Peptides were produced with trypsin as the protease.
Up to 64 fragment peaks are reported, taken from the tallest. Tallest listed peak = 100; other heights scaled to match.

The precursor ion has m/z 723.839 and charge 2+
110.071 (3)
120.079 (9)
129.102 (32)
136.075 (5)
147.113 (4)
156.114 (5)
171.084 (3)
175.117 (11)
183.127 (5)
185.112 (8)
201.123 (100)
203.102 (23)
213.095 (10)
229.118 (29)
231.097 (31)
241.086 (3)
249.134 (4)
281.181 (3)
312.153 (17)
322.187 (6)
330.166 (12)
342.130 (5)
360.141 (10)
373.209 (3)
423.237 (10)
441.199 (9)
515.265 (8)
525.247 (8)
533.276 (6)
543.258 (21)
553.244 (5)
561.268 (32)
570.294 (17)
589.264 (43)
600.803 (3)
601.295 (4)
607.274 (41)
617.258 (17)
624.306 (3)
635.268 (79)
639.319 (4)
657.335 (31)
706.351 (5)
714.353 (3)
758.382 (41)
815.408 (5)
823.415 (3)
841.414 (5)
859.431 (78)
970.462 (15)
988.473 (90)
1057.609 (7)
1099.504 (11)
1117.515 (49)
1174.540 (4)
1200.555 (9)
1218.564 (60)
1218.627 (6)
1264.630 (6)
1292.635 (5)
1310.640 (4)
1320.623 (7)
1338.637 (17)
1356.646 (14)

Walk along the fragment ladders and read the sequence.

Since the precursor at m/z 723.839 has charge 2+, its neutral mass is 1445.663 Da.

Take water plus a proton (19.018) as the start and read the y series from the C-terminus:
y1 175.117: +156.099 = R
y2 322.187: +147.070 = F
y3 423.237: +101.050 = T
y5 657.335: +234.098 = a gap consistent with A + Y, or F + S, or H + P
y6 758.382: +101.047 = T
y7 859.431: +101.049 = T
y8 988.473: +129.042 = E
y9 1117.515: +129.042 = E
y10 1218.564: +101.049 = T
Step from the final y ion to the whole peptide (MH+): 228.11 = a gap consistent with D + L/I, or E + V, or M + P

The b ions, taken from the N-terminus, build up from a proton (1.007):
b2 229.118: +228.111 = a gap consistent with D + L/I, or E + V, or M + P
b3 330.166: +101.048 = T

Putting the steps together: <gap 228.111>TEETT<gap 234.098>TFR. This is not a full sequence.

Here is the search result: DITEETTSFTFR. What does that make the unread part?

228.111 Da is DI, whose residues add up to 228.111.
234.098 Da is SF, whose residues add up to 234.100.
The peptide's calculated mass is 1445.667 Da.

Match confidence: 99%
Peak labels:
y1	175.117
y2	322.187
y3	423.237
y5	657.335
y6	758.382
y7	859.431
y8	988.473
y9	1117.515
y10	1218.564
b2	229.118
b3	330.166
y5-H2O	639.319
y7-H2O	841.414
y8-H2O	970.462
y9-H2O	1099.504
y10-H2O	1200.555
b3-H2O	312.153
b4-H2O	441.199
a2	201.123
int(TT)	203.102
int(TE)	231.097
int(TEE-H2O)	342.130
int(TEE)	360.141
immonium F	120.079